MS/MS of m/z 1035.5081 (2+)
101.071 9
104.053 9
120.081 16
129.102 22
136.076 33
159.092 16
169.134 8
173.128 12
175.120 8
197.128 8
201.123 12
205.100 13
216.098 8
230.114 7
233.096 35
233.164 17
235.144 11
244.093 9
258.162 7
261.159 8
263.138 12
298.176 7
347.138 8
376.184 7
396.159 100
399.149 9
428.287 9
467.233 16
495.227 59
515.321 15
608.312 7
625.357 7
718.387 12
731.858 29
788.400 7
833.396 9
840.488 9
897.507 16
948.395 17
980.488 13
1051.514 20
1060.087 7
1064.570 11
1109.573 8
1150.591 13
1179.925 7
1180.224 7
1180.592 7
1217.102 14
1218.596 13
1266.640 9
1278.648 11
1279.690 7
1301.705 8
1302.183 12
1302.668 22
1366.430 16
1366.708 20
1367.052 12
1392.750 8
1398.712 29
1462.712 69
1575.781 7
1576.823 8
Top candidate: TMYVIPFC(+71.04)M(+15.99)GPLDSPLAK
How sure: highly likely, 90%
Lower-ranked matches: none
Mods: propionamide on C8 and oxidation on M9
Molecular formula: C94H148N20O26S3
Backbone bonds with an ion: 9 of 17
Protein: Phosphoenolpyruvate carboxykinase [GTP] (pckG, B2URF0)
Taxon: Akkermansia muciniphila
Neutral mass: 2069.002 Da
Residues the ladder does not order: T1-M2, P6-F7, C8-M9, P11-D13, P15-K18
Marked peaks: 104.053 (Imm-M), 120.081 (Imm-F), 129.102 (y1-H2O), 136.076 (Imm-Y), 201.123 (y2-NH3), 205.100 (a2), 233.096 (b2), 235.144 (YV-CO internal), 263.138 (YV internal), 298.176 (SPL internal), 396.159 (b3), 428.287 (y4), 467.233 (a4), 495.227 (b4), 515.321 (y5), 608.312 (b5), 731.858 (y13++), 788.400 (y14++), 840.488 (y8), 897.507 (y9), 1218.596 (y11), 1398.712 (y13-CH4SO), 1462.712 (y13), 1575.781 (y14)

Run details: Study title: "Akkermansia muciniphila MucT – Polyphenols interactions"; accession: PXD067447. The sample originates from Akkermansia muciniphila ATCC BAA-835. Conditions of this sample: strain: MucT (ATCC BAA-835); material: cells; medium: basal medium; treatment: vehicle control; time: 21 h. The digesting enzyme was trypsin. Precursors were fragmented using HCD; instrument: Orbitrap Exploris 480.